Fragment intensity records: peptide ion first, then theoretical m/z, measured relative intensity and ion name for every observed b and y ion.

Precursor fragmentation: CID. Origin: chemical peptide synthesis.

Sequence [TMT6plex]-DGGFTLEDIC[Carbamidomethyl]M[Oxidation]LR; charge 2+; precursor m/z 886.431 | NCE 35
345.197 ... 19 [b1+]
402.219 ... 3 [b2+]
459.240 ... 5 [b3+]
595.269 ... 3 [y4+]
606.308 ... 9 [b4+]
707.356 ... 9 [b5+]
708.353 ... 60 [y5+]
714.336 ... 2 [y12++]
820.440 ... 12 [b6+]
823.380 ... 12 [y6+]
949.483 ... 18 [b7+]
952.423 ... 5 [y7+]
1064.510 ... 100 [b8+]
1065.507 ... 36 [y8+]
1166.554 ... 6 [y9+]
1177.594 ... 12 [b9+]
1313.623 ... 3 [y10+]
1337.625 ... 6 [b10+]
1370.644 ... 2 [y11+]
1427.666 ... 16 [y12+]
1484.660 ... 1 [b11+]
1597.744 ... 6 [b12+]

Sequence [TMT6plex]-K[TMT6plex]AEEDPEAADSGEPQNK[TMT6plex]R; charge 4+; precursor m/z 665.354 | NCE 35
394.258 ... 3 [b3++]
436.269 ... 16 [y5++]
458.779 ... 4 [b4++]
516.292 ... 100 [b5++]
543.279 ... 1 [y13+++]
564.819 ... 1 [b6++]
572.817 ... 24 [y8++]
629.340 ... 5 [b7++]
630.331 ... 5 [y9++]
700.377 ... 2 [b9++]
701.368 ... 5 [y11++]
757.891 ... 15 [b10++]
765.889 ... 1 [y12++]
814.416 ... 29 [y13++]
828.766 ... 3 [b17+++]
829.917 ... 2 [b12++]
871.531 ... 3 [y5+]
894.439 ... 9 [b13++]
1031.577 ... 3 [b5+]

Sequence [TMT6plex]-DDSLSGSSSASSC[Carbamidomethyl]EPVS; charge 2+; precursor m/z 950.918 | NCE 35
302.171 ... 29 [y3+]
345.197 ... 12 [b1+]
431.214 ... 15 [y4+]
460.224 ... 6 [b2+]
547.256 ... 9 [b3+]
591.244 ... 12 [y5+]
660.340 ... 50 [b4+]
678.276 ... 24 [y6+]
747.372 ... 35 [b5+]
765.308 ... 47 [y7+]
804.394 ... 15 [b6+]
836.345 ... 24 [y8+]
891.426 ... 29 [b7+]
923.378 ... 38 [y9+]
978.458 ... 26 [b8+]
1010.410 ... 21 [y10+]
1065.490 ... 24 [b9+]
1097.442 ... 9 [y11+]
1136.527 ... 100 [b10+]
1154.463 ... 21 [y12+]
1223.559 ... 47 [b11+]
1241.495 ... 26 [y13+]
1310.591 ... 24 [b12+]
1470.622 ... 18 [b13+]
1556.638 ... 3 [y16+]
1599.664 ... 85 [b14+]

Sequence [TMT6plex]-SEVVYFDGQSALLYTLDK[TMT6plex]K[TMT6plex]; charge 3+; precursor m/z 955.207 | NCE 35
317.202 ... 4 [b1+]
367.270 ... 67 [y2++]
376.276 ... 17 [y1+]
424.784 ... 3 [y3++]
446.245 ... 21 [b2+]
481.326 ... 3 [y4++]
531.850 ... 8 [y5++]
545.313 ... 33 [b3+]
613.381 ... 11 [y6++]
644.382 ... 65 [b4+]
669.924 ... 8 [y7++]
726.466 ... 12 [y8++]
733.534 ... 42 [y2+]
761.984 ... 11 [y9++]
805.500 ... 13 [y10++]
807.445 ... 65 [b5+]
848.561 ... 29 [y3+]
869.529 ... 6 [y11++]
898.040 ... 100 [y12++]
961.645 ... 12 [y4+]
1029.088 ... 27 [y14++]
1062.692 ... 45 [y5+]
1069.540 ... 62 [b7+]
1110.620 ... 49 [y15++]
1126.562 ... 9 [b8+]
1160.154 ... 22 [y16++]
1209.688 ... 26 [y17++]
1225.756 ... 49 [y6+]
1244.672 ... 32 [b18++]
1254.620 ... 9 [b9+]
1274.209 ... 4 [y18++]
1338.840 ... 26 [y7+]
1341.652 ... 6 [b10+]
1412.690 ... 9 [b11+]
1451.924 ... 9 [y8+]
1522.961 ... 4 [y9+]
1525.774 ... 11 [b12+]
1609.993 ... 4 [y10+]
1638.858 ... 13 [b13+]
1738.052 ... 1 [y11+]
1795.073 ... 2 [y12+]
1801.921 ... 4 [b14+]
1902.969 ... 1 [b15+]

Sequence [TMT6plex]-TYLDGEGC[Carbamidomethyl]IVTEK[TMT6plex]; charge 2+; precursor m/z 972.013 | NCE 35
331.218 ... 5 [b1+]
376.276 ... 14 [y1+]
494.281 ... 12 [b2+]
505.318 ... 7 [y2+]
606.366 ... 24 [y3+]
607.365 ... 16 [b3+]
705.434 ... 16 [y4+]
722.392 ... 100 [b4+]
779.414 ... 5 [b5+]
818.518 ... 7 [y5+]
908.456 ... 21 [b6+]
978.549 ... 2 [y6+]
1035.571 ... 27 [y7+]
1125.508 ... 11 [b8+]
1164.613 ... 4 [y8+]
1221.635 ... 87 [y9+]
1238.592 ... 10 [b9+]
1336.662 ... 14 [y10+]
1337.661 ... 20 [b10+]
1438.708 ... 3 [b11+]
1449.746 ... 7 [y11+]
1567.751 ... 6 [b12+]
1612.809 ... 6 [y12+]

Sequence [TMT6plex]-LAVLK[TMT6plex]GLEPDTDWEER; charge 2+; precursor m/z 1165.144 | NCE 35
343.254 ... 2 [b1+]
414.291 ... 6 [b2+]
433.204 ... 4 [y3+]
513.360 ... 15 [b3+]
619.283 ... 67 [y4+]
626.444 ... 8 [b4+]
641.929 ... 6 [b8++]
673.797 ... 6 [y11++]
734.310 ... 10 [y5+]
747.968 ... 4 [b10++]
798.492 ... 4 [b11++]
835.358 ... 75 [y6+]
852.426 ... 4 [y12++]
856.006 ... 17 [b12++]
908.968 ... 4 [y13++]
950.385 ... 4 [y7+]
958.502 ... 8 [y14++]
983.702 ... 33 [b5+]
994.020 ... 21 [y15++]
1013.567 ... 8 [b14++]
1040.723 ... 15 [b6+]
1047.438 ... 77 [y8+]
1078.088 ... 21 [b15++]
1153.807 ... 15 [b7+]
1176.480 ... 8 [y9+]
1282.850 ... 100 [b8+]
1346.586 ... 44 [y11+]
1379.903 ... 8 [b9+]
1494.930 ... 62 [b10+]
1595.977 ... 6 [b11+]
1703.844 ... 19 [y12+]
1711.004 ... 69 [b12+]
1816.928 ... 17 [y13+]
1897.083 ... 4 [b13+]
1915.996 ... 4 [y14+]
1987.033 ... 6 [y15+]

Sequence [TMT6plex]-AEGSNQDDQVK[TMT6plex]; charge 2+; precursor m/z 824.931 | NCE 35
301.207 ... 12 [b1+]
376.276 ... 39 [y1+]
430.250 ... 25 [b2+]
475.344 ... 9 [y2+]
487.271 ... 6 [b3+]
574.303 ... 9 [b4+]
581.799 ... 2 [y8++]
603.403 ... 93 [y3+]
610.309 ... 1 [y9++]
688.346 ... 10 [b5+]
718.430 ... 70 [y4+]
816.405 ... 59 [b6+]
833.457 ... 7 [y5+]
931.432 ... 68 [b7+]
961.515 ... 6 [y6+]
1046.459 ... 100 [b8+]
1075.558 ... 6 [y7+]
1162.590 ... 5 [y8+]
1174.517 ... 17 [b9+]
1219.612 ... 26 [y9+]
1273.586 ... 25 [b10+]
1348.654 ... 11 [y10+]

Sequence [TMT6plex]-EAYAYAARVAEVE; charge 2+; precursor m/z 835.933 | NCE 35
359.213 ... 13 [b1+]
430.250 ... 12 [b2+]
539.780 ... 1 [y10++]
563.298 ... 15 [b8++]
593.313 ... 15 [b3+]
612.832 ... 3 [b9++]
621.312 ... 3 [y11++]
648.351 ... 17 [b10++]
656.830 ... 1 [y12++]
664.350 ... 18 [b4+]
702.378 ... 4 [y6+]
712.872 ... 100 [b11++]
762.406 ... 61 [b12++]
773.415 ... 8 [y7+]
844.452 ... 4 [y8+]
898.451 ... 10 [b6+]
969.488 ... 6 [b7+]
1007.516 ... 12 [y9+]
1078.553 ... 14 [y10+]
1125.589 ... 1 [b8+]
1224.657 ... 1 [b9+]
1241.616 ... 12 [y11+]
1295.695 ... 2 [b10+]
1312.653 ... 15 [y12+]
1424.737 ... 3 [b11+]

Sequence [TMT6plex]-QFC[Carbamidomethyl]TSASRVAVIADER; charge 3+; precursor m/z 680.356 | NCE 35
304.162 ... 19 [y2+]
358.229 ... 1 [b1+]
505.297 ... 1 [b2+]
558.312 ... 1 [y10++]
584.293 ... 3 [b8++]
603.310 ... 1 [y5+]
633.827 ... 2 [b9++]
637.347 ... 2 [y12++]
665.328 ... 4 [b3+]
669.345 ... 4 [b10++]
702.378 ... 1 [y6+]
718.880 ... 3 [b11++]
767.886 ... 1 [y14++]
773.415 ... 1 [y7+]
775.422 ... 4 [b12++]
810.940 ... 3 [b13++]
841.420 ... 3 [y15++]
868.454 ... 100 [b14++]
872.484 ... 1 [y8+]
932.975 ... 7 [b15++]

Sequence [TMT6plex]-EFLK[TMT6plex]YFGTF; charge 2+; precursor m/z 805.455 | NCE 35
359.213 ... 19 [b1+]
471.224 ... 1 [y4+]
488.815 ... 50 [b4++]
506.281 ... 18 [b2+]
570.347 ... 69 [b5++]
619.365 ... 15 [b3+]
634.287 ... 2 [y5+]
643.881 ... 100 [b6++]
672.392 ... 48 [b7++]
722.916 ... 58 [b8++]
976.623 ... 12 [b4+]
991.545 ... 22 [y6+]
1104.629 ... 15 [y7+]
1139.687 ... 7 [b5+]
1251.698 ... 22 [y8+]
1286.755 ... 3 [b6+]
1343.776 ... 2 [b7+]

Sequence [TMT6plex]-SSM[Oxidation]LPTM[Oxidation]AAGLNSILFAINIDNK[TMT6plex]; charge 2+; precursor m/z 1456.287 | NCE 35
490.319 ... 50 [y2+]
551.270 ... 6 [b3+]
605.346 ... 33 [y3+]
664.354 ... 28 [b4+]
718.430 ... 22 [y4+]
761.406 ... 6 [b5+]
832.473 ... 67 [y5+]
862.454 ... 11 [b6+]
881.009 ... 11 [y14++]
916.528 ... 6 [y15++]
945.557 ... 50 [y6+]
1009.490 ... 17 [b7+]
1016.594 ... 94 [y7+]
1025.564 ... 11 [y17++]
1076.088 ... 6 [y18++]
1080.527 ... 28 [b8+]
1124.614 ... 17 [y19++]
1151.564 ... 33 [b9+]
1163.662 ... 89 [y8+]
1181.156 ... 11 [y20++]
1208.585 ... 22 [b10+]
1254.674 ... 6 [y21++]
1276.746 ... 100 [y9+]
1298.190 ... 22 [y22++]
1321.669 ... 44 [b11+]
1389.830 ... 22 [y10+]
1435.712 ... 11 [b12+]
1476.862 ... 22 [y11+]
1522.744 ... 17 [b13+]
1590.905 ... 39 [y12+]
1635.828 ... 33 [b14+]
1703.989 ... 11 [y13+]
1748.912 ... 22 [b15+]
1761.011 ... 56 [y14+]
1832.048 ... 56 [y15+]
1895.981 ... 17 [b16+]
1903.085 ... 33 [y16+]
1967.018 ... 17 [b17+]

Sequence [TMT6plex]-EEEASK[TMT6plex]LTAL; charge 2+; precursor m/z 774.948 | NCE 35
359.213 ... 11 [b1+]
488.255 ... 15 [b2+]
531.324 ... 3 [y8++]
566.816 ... 51 [b6++]
595.845 ... 1 [y9++]
617.298 ... 29 [b3+]
623.358 ... 65 [b7++]
673.882 ... 92 [b8++]
688.335 ... 14 [b4+]
709.401 ... 100 [b9++]
861.561 ... 10 [y6+]
932.598 ... 18 [y7+]
1061.640 ... 14 [y8+]
1132.625 ... 2 [b6+]
1190.683 ... 12 [y9+]
1245.709 ... 2 [b7+]